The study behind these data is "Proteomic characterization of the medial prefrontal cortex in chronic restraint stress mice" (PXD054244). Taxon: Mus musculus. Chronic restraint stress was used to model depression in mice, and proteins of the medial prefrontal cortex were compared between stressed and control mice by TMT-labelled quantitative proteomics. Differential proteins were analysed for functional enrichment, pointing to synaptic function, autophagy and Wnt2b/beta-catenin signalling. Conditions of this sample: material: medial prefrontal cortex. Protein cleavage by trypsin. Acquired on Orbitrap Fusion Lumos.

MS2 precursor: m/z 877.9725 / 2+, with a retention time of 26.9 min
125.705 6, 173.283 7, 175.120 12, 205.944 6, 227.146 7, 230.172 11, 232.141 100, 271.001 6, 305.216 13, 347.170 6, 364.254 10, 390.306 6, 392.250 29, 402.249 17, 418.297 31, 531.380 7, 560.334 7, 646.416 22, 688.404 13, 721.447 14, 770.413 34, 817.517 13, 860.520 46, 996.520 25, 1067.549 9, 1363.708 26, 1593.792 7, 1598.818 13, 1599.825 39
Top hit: [TMTpro]-SPAQAPEPAAEGLGR 99%
Mods: a TMTpro tag on the N-terminus
Calculated mass: 1753.9284 Da
Precursor mass error: +1.2 ppm
Intensity explained: 54%
Backbone bonds with an ion: 8 of 14
Observed mass: 1753.930 Da
Fragment ions: {"y1": 175.12, "y2": 232.14, "tag ion": 305.22, "a1": 364.25, "b1": 392.25, "y4": 402.25, "b3": 560.33, "b4": 688.40, "y8": 770.41, "y10": 996.52, "y11": 1067.55, "y14": 1363.71}